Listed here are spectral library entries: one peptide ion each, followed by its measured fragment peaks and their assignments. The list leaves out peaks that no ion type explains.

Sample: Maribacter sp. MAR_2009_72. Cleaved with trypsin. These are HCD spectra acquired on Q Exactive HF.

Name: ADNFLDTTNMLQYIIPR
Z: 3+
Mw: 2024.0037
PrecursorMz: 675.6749
ms2:
  661.4024: 1000  # y5
  789.4626: 924  # y6
  272.1719: 557  # y2
  175.1194: 482  # y1
  498.3400: 473  # y4
  385.2565: 420  # y3
  902.5461: 323  # y7
  255.1453: 176  # y2-NH3
  301.1145: 173  # b3
  772.4430: 166  # y6-NH3
  1123.4733: 165  # b10
  448.1807: 157  # b4
  420.1844: 134  # a4
  974.4160: 96  # b9-H2O
  1033.5852: 96  # y8
  992.4353: 85  # b9
  242.1499: 80  # LQ internal
  1147.6295: 78  # y9
  158.0922: 75  # y1-NH3
  561.2666: 75  # b5
  187.0703: 74  # b2
  234.1240: 70  # NF-CO internal
  230.0767: 70  # DN internal
  199.1799: 66  # II-CO internal
  229.1188: 61  # LD internal
  405.2148: 60  # LQY internal
  217.0818: 59  # DT internal
  227.1757: 58  # II internal
  262.1180: 56  # NF internal
  330.1681: 53  # LDT internal
  201.1227: 50  # LD-CO internal
  533.2716: 49  # a5
  216.0972: 49  # TN internal
How sure: high, 99%

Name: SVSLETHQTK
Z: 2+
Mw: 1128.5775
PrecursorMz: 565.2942
ms2:
  159.1129: 1000  # a2
  110.0715: 786  # Imm-H
  943.4833: 384  # y8
  187.1078: 363  # b2
  472.2432: 217  # y8++
  743.3669: 194  # y6
  129.1027: 144  # y1-H2O
  614.3248: 111  # y5
  274.1408: 101  # b3
  86.0971: 96  # Imm-L/I
  147.1136: 77  # y1
  725.3676: 75  # y6-H2O
  84.0811: 63  # Imm-K-NH3
  256.1256: 61  # b3-H2O
  248.1590: 60  # y2
How sure: high, 99%